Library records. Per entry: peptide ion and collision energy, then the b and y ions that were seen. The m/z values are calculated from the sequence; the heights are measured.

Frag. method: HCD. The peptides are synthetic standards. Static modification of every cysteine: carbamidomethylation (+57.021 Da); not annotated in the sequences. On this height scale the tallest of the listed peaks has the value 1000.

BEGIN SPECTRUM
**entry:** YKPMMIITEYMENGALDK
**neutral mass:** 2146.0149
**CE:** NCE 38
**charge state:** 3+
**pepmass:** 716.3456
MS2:
	147.113(798) "y1"
	262.140(765) "y2"
	292.166(368) "b2"
	375.224(820) "y3"
	446.261(282) "y4"
	503.282(829) "y5"
	617.325(965) "y6"
	651.299(290) "b5"
	746.368(1000) "y7"
	764.383(508) "b6"
	877.408(904) "y8"
	1040.472(617) "y9"
	1107.558(187) "b9"
	1169.514(65) "y10"
	1270.562(223) "y11"
END SPECTRUM

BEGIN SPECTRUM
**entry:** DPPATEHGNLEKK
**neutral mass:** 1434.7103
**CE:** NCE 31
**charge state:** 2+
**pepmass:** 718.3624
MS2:
	213.087(24) "b2"
	275.208(66) "y2"
	310.140(22) "b3"
	381.177(22) "b4"
	612.323(139) "y11++"
	660.849(1000) "y12++"
	688.399(29) "y6"
	825.458(24) "y7"
	1126.585(25) "y10"
	1161.517(24) "b11"
	1223.638(130) "y11"
END SPECTRUM

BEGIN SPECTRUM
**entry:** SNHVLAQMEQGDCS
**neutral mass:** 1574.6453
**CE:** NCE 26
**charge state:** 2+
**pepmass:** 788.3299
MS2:
	266.081(1000) "y2"
	339.141(286) "b3"
	381.107(125) "y3"
	438.129(273) "y4"
	438.210(629) "b4"
	441.219(36) "b8++"
	505.740(96) "b9++"
	551.294(707) "b5"
	566.188(454) "y5"
	569.769(87) "b10++"
	598.280(65) "b11++"
	622.331(574) "b6"
	655.793(177) "b12++"
	695.230(185) "y6"
	735.809(71) "b13++"
	750.389(768) "b7"
	826.271(241) "y7"
	881.430(520) "b8"
	954.329(102) "y8"
	1010.472(583) "b9"
	1025.366(119) "y9"
	1138.531(502) "b10"
	1195.552(135) "b11"
	1310.579(411) "b12"
	1374.578(10) "y12"
END SPECTRUM

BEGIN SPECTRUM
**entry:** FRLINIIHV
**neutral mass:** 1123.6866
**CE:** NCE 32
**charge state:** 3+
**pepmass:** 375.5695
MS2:
	255.145(1000) "y2"
	298.182(25) "y5++"
	304.177(854) "b2"
	368.229(297) "y3"
	417.261(517) "b3"
	481.313(72) "y4"
	530.345(256) "b4"
	595.356(82) "y5"
	644.388(296) "b5"
END SPECTRUM

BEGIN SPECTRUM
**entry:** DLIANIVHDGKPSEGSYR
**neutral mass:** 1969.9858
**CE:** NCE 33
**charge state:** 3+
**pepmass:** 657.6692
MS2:
	175.119(103) "y1"
	229.118(783) "b2"
	338.182(15) "y2"
	342.202(277) "b3"
	398.185(227) "y7++"
	413.239(71) "b4"
	482.236(143) "y4"
	490.743(33) "y9++"
	527.282(44) "b5"
	548.257(63) "y10++"
	611.278(63) "y5"
	616.786(496) "y11++"
	640.366(65) "b6"
	666.321(325) "y12++"
	698.310(115) "y6"
	722.863(126) "y13++"
	779.884(346) "y14++"
	795.363(694) "y7"
	815.403(1000) "y15++"
	871.945(437) "y16++"
	923.458(27) "y8"
	980.480(224) "y9"
	991.521(26) "b9"
	1095.506(162) "y10"
	1176.637(28) "b11"
	1232.565(172) "y11"
	1331.634(49) "y12"
END SPECTRUM